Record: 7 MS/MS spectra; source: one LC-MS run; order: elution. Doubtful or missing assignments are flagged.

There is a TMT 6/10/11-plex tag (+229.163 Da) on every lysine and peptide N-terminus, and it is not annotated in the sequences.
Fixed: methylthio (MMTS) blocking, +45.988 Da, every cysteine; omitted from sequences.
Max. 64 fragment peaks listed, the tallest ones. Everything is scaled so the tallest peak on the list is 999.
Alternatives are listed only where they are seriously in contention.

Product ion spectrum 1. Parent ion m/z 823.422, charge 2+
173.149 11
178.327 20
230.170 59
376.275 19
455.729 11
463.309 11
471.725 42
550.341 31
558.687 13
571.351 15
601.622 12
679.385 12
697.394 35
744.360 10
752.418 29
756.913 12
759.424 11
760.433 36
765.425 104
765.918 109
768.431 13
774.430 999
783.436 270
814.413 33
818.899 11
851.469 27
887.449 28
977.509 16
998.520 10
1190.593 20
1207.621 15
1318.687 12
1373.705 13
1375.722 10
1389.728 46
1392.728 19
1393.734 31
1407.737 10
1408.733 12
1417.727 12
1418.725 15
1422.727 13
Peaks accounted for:
- y1 +K, 376.275
- y2 +S, 463.309
- y3 +S, 550.341
- y4 +E, 679.385
- y6 +AT, 851.469
- b4, 571.351
- y8-H3PO4, 977.509
- b6-H3PO4, 697.394
- b7-H3PO4, 768.431
- b9-H3PO4, 998.520
- precursor-H3PO4++, 774.430
- precursor-H2O++, 814.413
- whole tag, 230.170
Peptide matches:
* AGGRGS(ph)ATESSK	very strong

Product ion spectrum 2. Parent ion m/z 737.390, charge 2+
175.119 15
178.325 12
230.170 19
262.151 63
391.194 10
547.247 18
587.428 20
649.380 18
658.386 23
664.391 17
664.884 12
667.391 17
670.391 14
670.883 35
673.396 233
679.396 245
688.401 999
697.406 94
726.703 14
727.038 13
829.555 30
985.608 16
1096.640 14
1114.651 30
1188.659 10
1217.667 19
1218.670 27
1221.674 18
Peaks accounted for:
- y1 +R, 175.119
- y2 +S, 262.151
- y3 +E, 391.194
- b1 +K, 587.428
- b3 +LE, 829.555
- y5-H3PO4, 547.247
- b5-H3PO4, 985.608
- b6-H3PO4, 1114.651
- precursor-H3PO4++, 688.401
- whole tag, 230.170
Peptide matches:
* KLESS(ph)ESR	weak
* KLES(ph)SESR	weak

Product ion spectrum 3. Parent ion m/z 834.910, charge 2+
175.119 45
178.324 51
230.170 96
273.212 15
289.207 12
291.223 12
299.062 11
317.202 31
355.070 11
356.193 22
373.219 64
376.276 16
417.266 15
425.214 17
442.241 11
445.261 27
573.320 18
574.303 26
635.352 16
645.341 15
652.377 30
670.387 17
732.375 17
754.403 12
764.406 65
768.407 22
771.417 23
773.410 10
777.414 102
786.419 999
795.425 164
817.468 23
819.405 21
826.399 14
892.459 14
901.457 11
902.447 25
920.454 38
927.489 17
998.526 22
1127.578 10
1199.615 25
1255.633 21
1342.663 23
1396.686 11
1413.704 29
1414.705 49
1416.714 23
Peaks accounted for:
- y1 +R, 175.119
- y3 +PT, 373.219
- y6 +PLS, 670.387
- b1 +S, 317.202
- b3 +GA, 445.261
- b4 +Q, 573.320
- y3-NH3, 356.193
- y4-H2O, 442.241
- y6-H2O, 652.377
- y9-H3PO4, 927.489
- b8-H3PO4, 901.457
- a1, 289.207
- a3, 417.266
- precursor-NH3++, 826.399
- whole tag, 230.170
Peptide matches:
* SGAQASST(ph)PLSPTR	very weak
* SGAQAS(ph)STPLSPTR	very weak
* SGAQASSTPLS(ph)PTR	very weak
* SGAQASS(ph)TPLSPTR	very weak

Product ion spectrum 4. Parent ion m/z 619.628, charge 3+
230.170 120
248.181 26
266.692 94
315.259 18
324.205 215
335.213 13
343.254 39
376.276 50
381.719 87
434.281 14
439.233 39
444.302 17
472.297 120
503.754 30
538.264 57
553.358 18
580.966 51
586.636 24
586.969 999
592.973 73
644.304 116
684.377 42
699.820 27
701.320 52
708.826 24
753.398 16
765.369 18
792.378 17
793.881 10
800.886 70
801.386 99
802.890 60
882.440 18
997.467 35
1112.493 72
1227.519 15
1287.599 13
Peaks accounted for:
- y1 +K, 376.276
- y2++ +R, 266.692
- y3++ +D, 324.205
- y4++ +D, 381.719
- y5++ +D, 439.233
- y6++ +E, 503.754
- b1 +L, 343.254
- b2 +E, 472.297
- b4 +PD, 684.377
- y7-H3PO4++, 538.264
- y9-H3PO4, 1287.599
- y9-H3PO4++, 644.304
- y10-H3PO4++, 708.826
- b5-H3PO4, 753.398
- b6-H3PO4, 882.440
- b7-H3PO4, 997.467
- b8-H3PO4, 1112.493
- b9-H3PO4, 1227.519
- a1, 315.259
- a2, 444.302
- precursor-H3PO4+++, 586.969
- whole tag, 230.170
Peptide matches:
* LEPDS(ph)EDDDRK	very strong

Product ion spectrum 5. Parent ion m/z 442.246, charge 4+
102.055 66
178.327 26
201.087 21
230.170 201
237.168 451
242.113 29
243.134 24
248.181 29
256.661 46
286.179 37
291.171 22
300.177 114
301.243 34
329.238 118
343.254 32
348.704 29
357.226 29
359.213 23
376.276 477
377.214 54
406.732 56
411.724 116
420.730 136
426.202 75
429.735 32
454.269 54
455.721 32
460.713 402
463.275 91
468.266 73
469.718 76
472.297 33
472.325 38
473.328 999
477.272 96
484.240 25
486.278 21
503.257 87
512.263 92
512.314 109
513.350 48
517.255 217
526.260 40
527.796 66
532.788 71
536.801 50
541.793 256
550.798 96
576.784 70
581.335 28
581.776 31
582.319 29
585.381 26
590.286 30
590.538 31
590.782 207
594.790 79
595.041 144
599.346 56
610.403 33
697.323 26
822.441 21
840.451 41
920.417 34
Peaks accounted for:
- y1 +K, 376.276
- y2 +P, 473.328
- y2++, 237.168
- b4, 697.323
- b6++ +PG, 426.202
- b7++ +S, 469.718
- b8++ +L, 526.260
- b9++ +E, 590.782
- b3-H3PO4, 512.314
- b3-H3PO4++, 256.661
- b4-H3PO4, 599.346
- b4-H3PO4++, 300.177
- b5-H3PO4++, 348.704
- b6-H3PO4++, 377.214
- b7-H3PO4, 840.451
- b7-H2O, 920.417
- b7-H3PO4++, 420.730
- b7-H2O++, 460.713
- b8-H3PO4++, 477.272
- b8-H2O++, 517.255
- b9-H3PO4++, 541.793
- b9-H2O++, 581.776
- int(SPG), 242.113
- int(LE), 243.134
- int(PGSLE), 484.240
- imm E, 102.055
- whole tag, 230.170
Peptide matches:
* RGS(ph)SPGSLEIPK	moderate
* RGSS(ph)PGSLEIPK	very weak

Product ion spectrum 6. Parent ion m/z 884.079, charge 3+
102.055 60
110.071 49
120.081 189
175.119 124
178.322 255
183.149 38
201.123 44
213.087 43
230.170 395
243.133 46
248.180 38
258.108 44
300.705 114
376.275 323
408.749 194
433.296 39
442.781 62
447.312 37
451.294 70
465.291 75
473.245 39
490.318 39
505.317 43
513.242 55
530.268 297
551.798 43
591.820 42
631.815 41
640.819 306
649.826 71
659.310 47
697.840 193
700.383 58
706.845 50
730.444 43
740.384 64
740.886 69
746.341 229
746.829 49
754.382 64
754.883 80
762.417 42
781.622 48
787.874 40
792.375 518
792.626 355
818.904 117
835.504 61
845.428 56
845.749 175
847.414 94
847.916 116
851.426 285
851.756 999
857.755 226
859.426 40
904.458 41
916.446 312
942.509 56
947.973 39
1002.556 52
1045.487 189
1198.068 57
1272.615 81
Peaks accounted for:
- y1 +R, 175.119
- y4 +PSN, 473.245
- y5 +G, 530.268
- y6 +E, 659.310
- y7 +S, 746.341
- y8 +I, 859.426
- y9 +G, 916.446
- y10 +E, 1045.487
- y12 +NL, 1272.615
- b3++ +TLR, 300.705
- b10++, 746.829
- y5-NH3, 513.242
- b4-NH3, 730.444
- b5-H3PO4++, 408.749
- b6-H3PO4++, 465.291
- b9-H3PO4++, 640.819
- b10-H3PO4++, 697.840
- b11-H3PO4++, 754.382
- b12-H3PO4++, 818.904
- b13-H3PO4++, 847.414
- precursor-H3PO4+++, 851.426
- imm E, 102.055
- imm F, 120.081
- whole tag, 230.170
- b11-H3PO4++ isotope, 754.883
- b13-H3PO4++ isotope, 847.916
Peptide matches:
* TLRFS(ph)LCSDNLEGISEGPSNR	very strong

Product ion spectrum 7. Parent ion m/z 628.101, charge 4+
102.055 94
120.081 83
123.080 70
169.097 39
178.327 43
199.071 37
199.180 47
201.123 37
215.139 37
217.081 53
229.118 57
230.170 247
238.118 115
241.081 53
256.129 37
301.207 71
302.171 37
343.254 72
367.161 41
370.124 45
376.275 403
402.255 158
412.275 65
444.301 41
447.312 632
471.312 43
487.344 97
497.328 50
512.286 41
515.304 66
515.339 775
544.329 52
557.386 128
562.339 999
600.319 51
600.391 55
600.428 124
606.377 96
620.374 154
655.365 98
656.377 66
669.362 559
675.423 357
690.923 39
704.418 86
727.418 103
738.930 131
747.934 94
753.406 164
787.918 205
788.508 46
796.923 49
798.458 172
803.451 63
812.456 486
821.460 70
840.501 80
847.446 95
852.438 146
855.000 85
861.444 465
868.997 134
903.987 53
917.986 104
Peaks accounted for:
- y1 +K, 376.275
- y2 +A, 447.312
- y3 +D, 562.339
- y4 +L, 675.423
- y5 +L, 788.508
- b1 +L, 343.254
- b10++, 669.362
- b12++ +PA, 753.406
- b13++ +S, 796.923
- b14++ +E, 861.444
- b15++ +L, 917.986
- y3-H2O, 544.329
- b2-H3PO4, 412.275
- b10-H3PO4++, 620.374
- b12-H3PO4++, 704.418
- b13-H3PO4++, 747.934
- b13-H2O++, 787.918
- b14-H3PO4++, 812.456
- b14-H2O++, 852.438
- b15-H3PO4++, 868.997
- int(AP), 169.097
- int(SE-H2O), 199.071
- int(LD-CO), 201.123
- int(SE), 217.081
- int(LD), 229.118
- int(PAS-H2O), 238.118
- int(PAS), 256.129
- imm E, 102.055
- imm F, 120.081
- whole tag, 230.170
Peptide matches:
* LS(ph)FSGLRAPVPASELLDAK	moderate
* LSFS(ph)GLRAPVPASELLDAK	very weak

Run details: Sampled organism(s): Mus musculus. The study asks how the natural compound Corylin delays aging in mice, using proteome, phosphoproteome and lysine acetylome profiling of quadriceps, kidney and liver from male and female mice. Young, aged, and aged Corylin-treated mice are compared, with samples multiplexed by TMT 10-plex labeling alongside a pooled reference channel. These runs are the phosphoproteome part. Conditions of this sample: strain: C57BL/6J; material: quadriceps muscle; extract: TiO2 phosphopeptide enrichment (acetyl-lysine flow-through); sex: male; mixed groups: young, aged, aged + Corylin, pooled reference. Proteins were digested with trypsin. Instrument of acquisition: Orbitrap Fusion Lumos.